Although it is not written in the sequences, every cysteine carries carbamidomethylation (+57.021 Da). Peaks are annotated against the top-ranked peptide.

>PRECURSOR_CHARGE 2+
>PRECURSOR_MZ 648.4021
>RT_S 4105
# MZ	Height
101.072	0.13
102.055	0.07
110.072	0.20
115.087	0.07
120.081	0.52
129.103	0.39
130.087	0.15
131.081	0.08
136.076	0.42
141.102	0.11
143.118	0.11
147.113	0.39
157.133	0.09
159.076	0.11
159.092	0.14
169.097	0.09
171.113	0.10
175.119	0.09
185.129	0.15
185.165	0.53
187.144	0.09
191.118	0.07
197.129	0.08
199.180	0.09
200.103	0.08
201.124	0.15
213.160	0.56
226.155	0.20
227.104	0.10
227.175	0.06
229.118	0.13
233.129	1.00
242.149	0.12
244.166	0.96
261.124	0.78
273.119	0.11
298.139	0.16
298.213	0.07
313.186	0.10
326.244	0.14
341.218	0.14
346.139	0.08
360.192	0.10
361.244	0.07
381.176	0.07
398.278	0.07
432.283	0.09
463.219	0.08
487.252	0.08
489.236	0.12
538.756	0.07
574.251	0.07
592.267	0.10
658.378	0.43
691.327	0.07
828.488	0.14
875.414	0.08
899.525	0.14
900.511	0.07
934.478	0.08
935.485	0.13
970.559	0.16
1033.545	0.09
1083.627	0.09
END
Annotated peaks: 147.113 (y1) | 361.244 (y3) | 432.283 (y4) | 658.378 (y6) | 828.488 (y8) | 899.525 (y9) | 970.559 (y10) | 213.160 (b2) | 326.244 (b3) | 129.103 (y1-H2O) | 130.087 (y1-NH3) | 185.165 (a2) | 200.103 (internal-AAG) | 242.149 (internal-AGI) | 298.139 (internal-PEA) | 298.213 (internal-LLA) | 313.186 (internal-LAAG) | 102.055 (E immonium)
Suggested sequence: VLLAAGIPEATLK
Conf.: high, 99%
PTMs: none
Formula: C60H106N14O17
Share of listed intensity explained: 33%
Bonds covered: 8 of 12
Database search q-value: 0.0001
Measured neutral mass: 1294.790 Da
Stretches of unproven order: V1-L2, G6-I7, P8-E9, T11-L12

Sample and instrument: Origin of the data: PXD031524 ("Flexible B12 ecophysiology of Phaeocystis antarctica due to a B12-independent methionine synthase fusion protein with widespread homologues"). The origin of the sample is Phaeocystis antarctica. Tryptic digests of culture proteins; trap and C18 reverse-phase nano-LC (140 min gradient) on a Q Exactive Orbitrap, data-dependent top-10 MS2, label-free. Proteins were proteolysed with trypsin. The instrument in this experiment was Q Exactive.